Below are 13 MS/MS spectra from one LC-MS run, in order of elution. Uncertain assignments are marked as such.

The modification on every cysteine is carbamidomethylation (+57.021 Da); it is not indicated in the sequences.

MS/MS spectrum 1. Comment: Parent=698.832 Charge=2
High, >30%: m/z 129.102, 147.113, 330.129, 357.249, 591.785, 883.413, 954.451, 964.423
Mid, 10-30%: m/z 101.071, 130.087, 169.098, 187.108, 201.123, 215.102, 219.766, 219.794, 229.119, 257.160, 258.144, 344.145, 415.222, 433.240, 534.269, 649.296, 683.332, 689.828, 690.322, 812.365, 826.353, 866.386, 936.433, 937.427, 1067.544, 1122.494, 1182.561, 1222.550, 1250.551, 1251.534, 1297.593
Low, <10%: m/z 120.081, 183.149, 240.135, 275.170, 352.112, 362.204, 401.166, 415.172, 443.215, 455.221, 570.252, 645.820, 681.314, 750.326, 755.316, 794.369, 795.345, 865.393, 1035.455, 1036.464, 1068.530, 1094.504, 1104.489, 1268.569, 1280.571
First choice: VDDLAAELDASQK plus a sodium ion in place of a proton (+21.982 Da), site not determined 90%
Observed mass: 1395.649 Da
Explained peaks:
101.071	imm Q
129.102	y1-H2O
130.087	y1-NH3
147.113	y1
187.108	a2
201.123	int(DL-CO)
215.102	b2
229.119	int(DL)
257.160	y2-H2O
258.144	y2-NH3
275.170	y2
330.129	b3
344.145	int(DDL)
362.204	y3
415.222	a4
433.240	y4
443.215	b4
534.269	y10^2
570.252	y5
591.785	y11^2
649.296	y12^2
683.332	y6
689.828	precursor-H2O^2
690.322	precursor-NH3^2
794.369	y7-H2O
795.345	y7-NH3
865.393	y8-H2O
866.386	y8-NH3
883.413	y8
936.433	y9-H2O
937.427	y9-NH3
954.451	y9
964.423	b9
1035.455	b10
1036.464	b10 iso1
1067.544	y10
1094.504	a11
1104.489	b11-H2O
1122.494	b11
1182.561	y11
1222.550	a12
1250.551	b12
1280.571	y12-NH3
1297.593	y12

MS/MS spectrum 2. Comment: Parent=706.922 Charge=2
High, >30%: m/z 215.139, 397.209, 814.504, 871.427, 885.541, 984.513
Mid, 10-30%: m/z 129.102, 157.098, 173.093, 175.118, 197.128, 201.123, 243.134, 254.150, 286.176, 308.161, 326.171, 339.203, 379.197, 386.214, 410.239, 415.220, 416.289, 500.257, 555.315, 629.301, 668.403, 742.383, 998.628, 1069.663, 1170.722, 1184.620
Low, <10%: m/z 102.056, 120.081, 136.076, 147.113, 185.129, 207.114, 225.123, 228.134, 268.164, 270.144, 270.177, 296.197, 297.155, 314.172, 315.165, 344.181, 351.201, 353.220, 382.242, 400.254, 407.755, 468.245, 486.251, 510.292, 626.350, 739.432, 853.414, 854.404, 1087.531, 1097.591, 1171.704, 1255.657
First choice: EITALAPSTIK[Formyl]IK 90%
PTMs: formylation on K11 | Observed mass: 1411.829 Da | Stretches of unproven order: E1-I2, P7-I10, K11-I12
Explained peaks:
102.056	a1
129.102	y1-H2O
147.113	y1
173.093	int(TA)
185.129	int(AL)
215.139	a2
225.123	b2-H2O
243.134	b2
268.164	int(ITA-H2O)
286.176	int(ITA)
326.171	b3-H2O
344.181	b3
353.220	int(ALAP)
397.209	b4-H2O
407.755	y7^2
415.220	b4
416.289	y3
510.292	b5-H2O
555.315	int(PSTIK[Formyl])
668.403	int(PSTIK[Formyl]I)
814.504	y7
885.541	y8
998.628	y9
1069.663	y10
1170.722	y11

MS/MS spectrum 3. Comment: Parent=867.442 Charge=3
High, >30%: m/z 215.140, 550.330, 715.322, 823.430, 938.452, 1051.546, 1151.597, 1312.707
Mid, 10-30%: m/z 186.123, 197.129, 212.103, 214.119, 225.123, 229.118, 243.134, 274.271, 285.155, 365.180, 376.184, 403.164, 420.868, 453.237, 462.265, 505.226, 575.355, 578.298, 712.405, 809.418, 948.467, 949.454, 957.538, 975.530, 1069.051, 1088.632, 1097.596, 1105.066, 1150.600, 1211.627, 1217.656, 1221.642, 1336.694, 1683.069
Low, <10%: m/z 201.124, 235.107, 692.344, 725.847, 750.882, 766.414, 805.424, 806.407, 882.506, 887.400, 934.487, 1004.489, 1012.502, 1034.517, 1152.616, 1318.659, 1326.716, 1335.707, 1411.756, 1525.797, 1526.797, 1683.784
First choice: ASAYALQDQPVVNAVIDGTDIVYR and a sodium ion in place of a proton (+21.982 Da), position not fixed by the fragments 40%; else something unlisted 60%
Observed mass: 2599.304 Da
Explained peaks:
212.103	b3-H2O
285.155	int(VNA)
550.330	y4
766.414	y6
805.424	y7-H2O
806.407	y7-NH3
823.430	y7
938.452	y8
948.467	y17^2
1012.502	y18^2
1034.517	y9-NH3
1051.546	y9
1069.051	y19^2
1150.600	y10
1151.597	y10 iso1
1221.642	y11
1318.659	y12-NH3
1335.707	y12

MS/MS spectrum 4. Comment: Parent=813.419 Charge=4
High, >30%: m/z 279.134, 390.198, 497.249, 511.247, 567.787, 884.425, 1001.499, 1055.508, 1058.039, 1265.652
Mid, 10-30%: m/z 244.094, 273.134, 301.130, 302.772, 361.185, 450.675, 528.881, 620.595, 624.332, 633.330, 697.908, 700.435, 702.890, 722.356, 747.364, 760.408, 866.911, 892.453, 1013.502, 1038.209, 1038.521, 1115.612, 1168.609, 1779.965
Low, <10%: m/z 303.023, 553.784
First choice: HYLDQLNHILGVLGSPSRDDLECIINEK via the M+2 peak 90%
PTMs: only the fixed ones | Observed mass: 3249.647 Da (M+2 peak) | Stretches of unproven order: H1-Y2, L3-N7, G11-L13, G14-I25, N26-K28
Explained peaks:
244.094	int(DQ)
273.134	a2
301.130	b2
390.198	y3
511.247	b8^2
567.787	b9^2
624.332	b10^2
866.911	y15^2
884.425	b7
1001.499	y18^2
1058.039	y19^2

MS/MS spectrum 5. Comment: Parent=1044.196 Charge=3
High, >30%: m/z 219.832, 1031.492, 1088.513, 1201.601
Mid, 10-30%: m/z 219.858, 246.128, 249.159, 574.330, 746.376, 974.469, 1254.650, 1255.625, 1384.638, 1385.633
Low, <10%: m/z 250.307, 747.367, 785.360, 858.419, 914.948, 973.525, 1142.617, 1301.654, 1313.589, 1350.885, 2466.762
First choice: YIDANTIVHINPCGLFVIGGPMGDAGLTGR via the M+2 peak 75%; else YIDAN[Deamidated]TIVHINPCGLFVIGGPMGDAGLTGR via the M+1 peak 5%; else YIDANTIVHIN[Deamidated]PCGLFVIGGPMGDAGLTGR via the M+1 peak 5%
Deamidation and a 13C precursor both add about 1 Da.
Observed mass: 3129.566 Da (M+2 peak)
Explained peaks under the best match:
249.159	a2
574.330	y6
746.376	y8
747.367	b13-H2O^2
914.948	b16^2
974.469	y10
1031.492	y11
1088.513	y12
1201.601	y13
1254.650	b11

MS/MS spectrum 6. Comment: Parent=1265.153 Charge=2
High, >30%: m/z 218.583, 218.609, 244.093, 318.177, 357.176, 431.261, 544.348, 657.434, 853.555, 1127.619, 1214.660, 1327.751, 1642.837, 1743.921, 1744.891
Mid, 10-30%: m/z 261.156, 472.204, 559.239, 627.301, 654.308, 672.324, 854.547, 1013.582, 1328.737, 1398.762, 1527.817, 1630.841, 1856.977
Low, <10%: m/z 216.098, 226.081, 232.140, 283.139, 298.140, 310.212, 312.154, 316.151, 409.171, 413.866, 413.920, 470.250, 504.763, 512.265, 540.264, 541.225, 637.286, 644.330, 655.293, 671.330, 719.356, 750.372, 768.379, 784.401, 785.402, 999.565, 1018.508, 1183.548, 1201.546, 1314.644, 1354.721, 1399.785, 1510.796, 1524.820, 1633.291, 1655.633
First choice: NELDSLLTDEALSNCPVLILGNK via the M+1 peak 99%
PTMs: only the fixed ones | Observed mass: 2528.291 Da (M+1 peak) | Stretches of unproven order: N1-E2, P16-V17, N22-K23
Explained peaks:
216.098	a2
226.081	b2-H2O
244.093	b2
261.156	y2
298.140	int(LDS-H2O)
310.212	int(PVL)
316.151	int(LDS)
318.177	y3
357.176	b3
431.261	y4
472.204	b4
541.225	b5-H2O
544.348	y5
559.239	b5
644.330	a6
654.308	b6-H2O
655.293	b6-NH3
657.434	y6
672.324	b6
768.379	b7-NH3
785.402	b7
853.555	y8
1013.582	y9
1127.619	y10
1183.548	b11-H2O
1201.546	b11
1214.660	y11
1314.644	b12
1327.751	y12
1398.762	y13
1510.796	y14-NH3
1527.817	y14
1642.837	y15
1743.921	y16
1856.977	y17

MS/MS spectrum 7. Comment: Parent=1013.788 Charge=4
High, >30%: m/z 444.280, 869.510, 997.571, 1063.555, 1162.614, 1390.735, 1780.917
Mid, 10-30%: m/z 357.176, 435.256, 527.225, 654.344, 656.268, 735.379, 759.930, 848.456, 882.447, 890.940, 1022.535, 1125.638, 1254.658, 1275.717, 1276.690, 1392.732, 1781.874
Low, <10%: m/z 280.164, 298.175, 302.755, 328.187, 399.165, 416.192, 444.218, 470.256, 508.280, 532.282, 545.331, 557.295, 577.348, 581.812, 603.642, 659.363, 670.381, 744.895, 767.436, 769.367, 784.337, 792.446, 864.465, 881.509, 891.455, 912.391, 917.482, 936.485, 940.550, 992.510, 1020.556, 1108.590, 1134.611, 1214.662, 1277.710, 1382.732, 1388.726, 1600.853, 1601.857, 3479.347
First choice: AAEVGGHILSGAVIDPISLNELIPDWQEQGAPLNTPVTK via the M+2 peak 98%
PTMs: none | Observed mass: 4051.123 Da (M+2 peak) | Stretches of unproven order: A1-I8, S10-G11, P16-I17, S18-E21, P24-W26, P32-L33, P36-K39
Explained peaks:
280.164	int(PIS-H2O)
298.175	int(PIS)
328.187	int(VID)
357.176	int(LNE)
399.165	int(PDW)
435.256	y8^2
444.280	y4
527.225	int(PDWQ)
532.282	b12^2
545.331	y5
581.812	b13^2
654.344	int(PISLNE)
656.268	int(PDWQE)
659.363	y6
735.379	b8
848.456	b9
869.510	y8
882.447	y16-NH3^2
890.940	y16^2
917.482	b10-H2O
940.550	y9
992.510	b11
997.571	y10
1022.535	b21^2
1063.555	b12
1108.590	y11-NH3
1125.638	y11
1162.614	b13
1254.658	y12
1275.717	b14
1382.732	y13
1390.735	b15
1600.853	b17
1601.857	y30^2
1780.917	y16

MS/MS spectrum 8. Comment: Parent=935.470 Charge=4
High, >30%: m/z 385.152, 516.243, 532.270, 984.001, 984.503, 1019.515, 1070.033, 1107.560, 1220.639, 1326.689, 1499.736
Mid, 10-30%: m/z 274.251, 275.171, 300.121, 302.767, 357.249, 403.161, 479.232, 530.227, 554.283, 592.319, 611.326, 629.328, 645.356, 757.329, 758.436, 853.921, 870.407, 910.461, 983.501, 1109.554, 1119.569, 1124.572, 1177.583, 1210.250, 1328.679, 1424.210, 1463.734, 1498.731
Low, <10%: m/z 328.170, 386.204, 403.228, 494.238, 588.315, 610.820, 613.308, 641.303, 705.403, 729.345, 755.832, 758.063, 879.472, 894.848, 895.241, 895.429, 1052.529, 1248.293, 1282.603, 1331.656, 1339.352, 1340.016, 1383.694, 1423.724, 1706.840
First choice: DTWLLIHNNIYDVTAFLNEHPGGEEVLIEQAGK via the M+3 peak 99%
PTMs: none | Observed mass: 3737.851 Da (M+3 peak) | Stretches of unproven order: D1-W3, I6-H7, N18-E19, P21-V26, A31-K33
Explained peaks:
275.171	y3
385.152	b3-H2O
386.204	y4-NH3
403.161	b3
403.228	y4
479.232	int(IHNN)
494.238	int(LNEH)
516.243	b4
532.270	y5
554.283	b9^2
610.820	b10^2
611.326	b5-H2O
629.328	b5
645.356	y6
758.436	y7
853.921	y16^2
879.472	b7
910.461	y17^2
984.001	y18^2
984.503	y18^2 iso1
1019.515	y19^2
1070.033	y20^2
1107.560	b9
1119.569	y21^2
1220.639	b10
1326.689	y13
1383.694	b11
1463.734	y14
1498.731	b12
1499.736	b12 iso1
1706.840	y16

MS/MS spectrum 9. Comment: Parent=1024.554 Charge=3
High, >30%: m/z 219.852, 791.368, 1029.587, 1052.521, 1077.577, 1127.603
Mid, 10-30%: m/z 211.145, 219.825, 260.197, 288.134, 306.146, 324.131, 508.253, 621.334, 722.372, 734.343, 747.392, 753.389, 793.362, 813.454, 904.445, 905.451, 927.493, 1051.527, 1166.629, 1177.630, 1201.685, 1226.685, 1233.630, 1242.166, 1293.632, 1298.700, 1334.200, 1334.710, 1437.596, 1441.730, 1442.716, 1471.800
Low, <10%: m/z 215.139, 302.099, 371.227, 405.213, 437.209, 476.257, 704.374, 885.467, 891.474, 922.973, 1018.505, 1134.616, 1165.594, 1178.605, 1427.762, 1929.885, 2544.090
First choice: AFSVALESIPLALAENSGLHPIETLSELK plus a sodium ion in place of a proton (+21.982 Da), site not determined 40%; else something unlisted 60%
Observed mass: 3070.640 Da
Explained peaks:
260.197	y2
288.134	b3-H2O
306.146	b3
371.227	y3-H2O
405.213	b4
476.257	b5
1029.587	y9
1077.577	y20^2
1166.629	y10
1177.630	y22^2
1233.630	b24-NH3^2
1242.166	b24^2
1298.700	b25^2
1334.200	y25^2
1334.710	y25^2 iso1

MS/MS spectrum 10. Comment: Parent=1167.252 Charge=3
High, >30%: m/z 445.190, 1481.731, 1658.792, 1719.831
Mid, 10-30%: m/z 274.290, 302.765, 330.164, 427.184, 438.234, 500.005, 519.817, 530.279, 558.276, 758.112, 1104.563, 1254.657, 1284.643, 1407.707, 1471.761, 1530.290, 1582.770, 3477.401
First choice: SLEDLQLDYVDLYLVHTPFTININEDGSFK via the M+1 peak 90%
PTMs: none | Observed mass: 3498.734 Da (M+1 peak) | Stretches of unproven order: S1-E3, Q6-D11, L12-V15, P18-D26, G27-K30
Explained peaks:
330.164	b3
427.184	b4-H2O
438.234	y4
445.190	b4
530.279	a5
558.276	b5
1104.563	y19^2
1284.643	y22-NH3^2
1481.731	y13
1582.770	y14
1719.831	y15

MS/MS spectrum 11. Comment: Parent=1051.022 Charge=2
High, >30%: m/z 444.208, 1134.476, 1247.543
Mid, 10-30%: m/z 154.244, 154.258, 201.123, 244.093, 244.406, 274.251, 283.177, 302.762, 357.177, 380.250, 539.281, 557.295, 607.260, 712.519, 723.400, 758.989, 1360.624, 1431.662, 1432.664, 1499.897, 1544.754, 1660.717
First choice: SLQDIIAILGMD[Dehydrated]ELSEEDK 30%; else SLQDIIAILGMDE[Dehydrated]LSEEDK 5%; else something unlisted 65%
Too few site-determining ions to place the modification firmly.
Observed mass: 2100.029 Da
Explained peaks under the best match:
201.123	b2
244.093	int(QD)
357.177	int(LQD)
444.208	b4
539.281	b5-H2O
557.295	b5
607.260	y5
723.400	b7-H2O
1134.476	y10
1247.543	y11
1360.624	y12
1431.662	y13
1432.664	y13 iso1
1544.754	y14

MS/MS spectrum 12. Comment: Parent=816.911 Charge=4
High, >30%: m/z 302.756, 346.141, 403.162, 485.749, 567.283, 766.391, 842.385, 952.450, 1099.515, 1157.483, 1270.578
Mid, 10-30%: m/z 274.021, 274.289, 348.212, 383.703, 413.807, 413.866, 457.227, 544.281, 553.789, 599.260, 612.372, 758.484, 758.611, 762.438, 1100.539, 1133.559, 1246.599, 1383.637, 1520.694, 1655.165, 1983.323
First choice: FRPIHDFGYVALDIVHLIAEDSGVYTCR via the M+1 peak 90%
PTMs: only the fixed ones | Observed mass: 3263.615 Da (M+1 peak) | Stretches of unproven order: F1-D6, F7-G8, V10-V15, A19-D21, S22-V24, Y25-R28
Explained peaks:
383.703	b6^2
485.749	b8^2
567.283	b9^2
599.260	y4
766.391	b6
842.385	y7
1133.559	b9
1157.483	y10
1270.578	y11
1383.637	y12
1520.694	y13

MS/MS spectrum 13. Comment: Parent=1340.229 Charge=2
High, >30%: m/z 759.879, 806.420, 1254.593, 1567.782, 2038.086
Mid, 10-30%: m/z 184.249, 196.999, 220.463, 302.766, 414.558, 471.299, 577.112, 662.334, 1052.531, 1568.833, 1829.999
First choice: LVAEDIPLLFSLLSDVFPNVGYTR via the M+1 peak 60%; else something unlisted 40%
Observed mass: 2678.443 Da (M+1 peak)
Explained peaks:
471.299	int(PLLF)
806.420	y7
1254.593	y11
1567.782	y14
2038.086	y18

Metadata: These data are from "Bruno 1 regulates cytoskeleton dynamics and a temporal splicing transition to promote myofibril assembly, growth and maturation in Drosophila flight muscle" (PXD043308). The sample derives from Drosophila melanogaster. Peptides were produced with trypsin as the protease. Fragmentation by HCD; spectra measured on Q Exactive HF.